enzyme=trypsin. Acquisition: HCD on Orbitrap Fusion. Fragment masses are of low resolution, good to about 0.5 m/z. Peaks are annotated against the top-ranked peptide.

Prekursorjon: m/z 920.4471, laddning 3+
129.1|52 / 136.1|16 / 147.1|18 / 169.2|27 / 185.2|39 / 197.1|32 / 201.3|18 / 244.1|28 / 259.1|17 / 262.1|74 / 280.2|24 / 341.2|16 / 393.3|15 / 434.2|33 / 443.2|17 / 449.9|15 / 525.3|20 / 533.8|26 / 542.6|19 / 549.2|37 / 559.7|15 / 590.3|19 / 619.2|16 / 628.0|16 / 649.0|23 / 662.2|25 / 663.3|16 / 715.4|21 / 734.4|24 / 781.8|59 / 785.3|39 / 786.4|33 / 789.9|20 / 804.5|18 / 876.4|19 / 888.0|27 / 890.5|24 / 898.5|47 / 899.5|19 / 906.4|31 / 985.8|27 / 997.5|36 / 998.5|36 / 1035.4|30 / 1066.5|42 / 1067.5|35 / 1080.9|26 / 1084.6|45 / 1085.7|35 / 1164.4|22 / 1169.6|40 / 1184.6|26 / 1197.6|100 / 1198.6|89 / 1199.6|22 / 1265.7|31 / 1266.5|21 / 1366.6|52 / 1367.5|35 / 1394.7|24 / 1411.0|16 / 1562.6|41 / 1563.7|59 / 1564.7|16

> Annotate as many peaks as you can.
262.1: y(2) +SR | 434.2: y(4) +GD | 549.2: y(5) +D | 662.2: y(6) +I | 906.4: y(8) +ED | 1035.4: y(9) +E | 1164.4: y(10) +E | 1366.6: y(12) +TT | 1562.6: y(14) +PV | 781.8: y(14) 2+ | 785.3: b(6) | 393.3: b(6) 2+ | 898.5: b(7) +L | 449.9: b(7) 2+ | 997.5: b(8) +V | 1084.6: b(9) +S | 1197.6: b(10) +L | 244.1: y(2)-H2O | 1066.5: b(9)-H2O | 1169.6: a(10) | 789.9: b(14)-NH3 2+ or b(14)-H2O 2+ | 899.5: b(7) isotope | 1067.5: b(9)-H2O isotope | 1085.7: b(9) isotope | 1198.6: b(10) isotope | 1367.5: y(12) isotope

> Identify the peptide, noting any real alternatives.
1) ELRQEELVSLPVTTEEEDIDGDSR [confident, 99%]

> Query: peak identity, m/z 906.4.
For m/z 906.4, the assignment is y(8): the last 8 residues (EDIDGDSR), charge 1+.

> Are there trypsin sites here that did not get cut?
The enzyme failed to cut after R3, giving a count of 1.

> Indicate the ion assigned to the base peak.
The peak at m/z 1197.6 belongs to b(10), i.e. the first 10 residues (ELRQEELVSL), charge 1+.